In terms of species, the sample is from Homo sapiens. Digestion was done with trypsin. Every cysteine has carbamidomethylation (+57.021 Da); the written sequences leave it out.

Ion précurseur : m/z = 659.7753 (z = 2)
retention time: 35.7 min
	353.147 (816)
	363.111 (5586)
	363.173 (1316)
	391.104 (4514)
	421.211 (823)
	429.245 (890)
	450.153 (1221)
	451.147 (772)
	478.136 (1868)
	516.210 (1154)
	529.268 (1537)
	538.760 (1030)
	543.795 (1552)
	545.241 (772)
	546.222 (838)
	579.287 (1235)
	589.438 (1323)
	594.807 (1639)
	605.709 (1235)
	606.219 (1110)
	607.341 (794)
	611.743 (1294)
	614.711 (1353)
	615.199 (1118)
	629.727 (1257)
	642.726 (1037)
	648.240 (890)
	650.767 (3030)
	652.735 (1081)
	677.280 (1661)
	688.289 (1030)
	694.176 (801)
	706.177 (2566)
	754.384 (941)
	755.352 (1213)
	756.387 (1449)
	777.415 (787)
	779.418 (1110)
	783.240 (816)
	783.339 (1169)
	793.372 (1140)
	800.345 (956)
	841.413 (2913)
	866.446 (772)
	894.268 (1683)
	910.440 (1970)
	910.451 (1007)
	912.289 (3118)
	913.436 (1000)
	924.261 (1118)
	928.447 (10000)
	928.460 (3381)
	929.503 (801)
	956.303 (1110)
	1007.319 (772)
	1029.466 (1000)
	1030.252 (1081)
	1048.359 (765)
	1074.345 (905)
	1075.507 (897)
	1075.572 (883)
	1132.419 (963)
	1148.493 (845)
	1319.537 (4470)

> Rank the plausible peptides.
Y[+79.9663]FSSM[+15.9949]AEFLK
Chance of being right: 0.99

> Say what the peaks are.
928.45 [y8] | 363.11 [a2] | 391.10 [b2] | 912.29 [b7] | 650.77 [prec-H2O 2+] | 841.41 [y7] | 910.44 [y8-H2O] | 478.14 [b3] | 894.27 [b7-H2O] | 754.38 [y6] | 1075.51 [y9] | 421.21 [y7 2+] | 783.24 [b6] | 607.34 [y5] | 777.42 [y7-CH4SO]

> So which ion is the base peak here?
Identity of m/z 928.447: y8 - the last 8 residues (SSMAEFLK), charge 1+.

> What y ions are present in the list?
y5, y6, y7, y8 and y9.

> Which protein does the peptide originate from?
U4/U6 small nuclear ribonucleoprotein Prp31 (PRPF31, Q8WWY3), residues 479 to 488.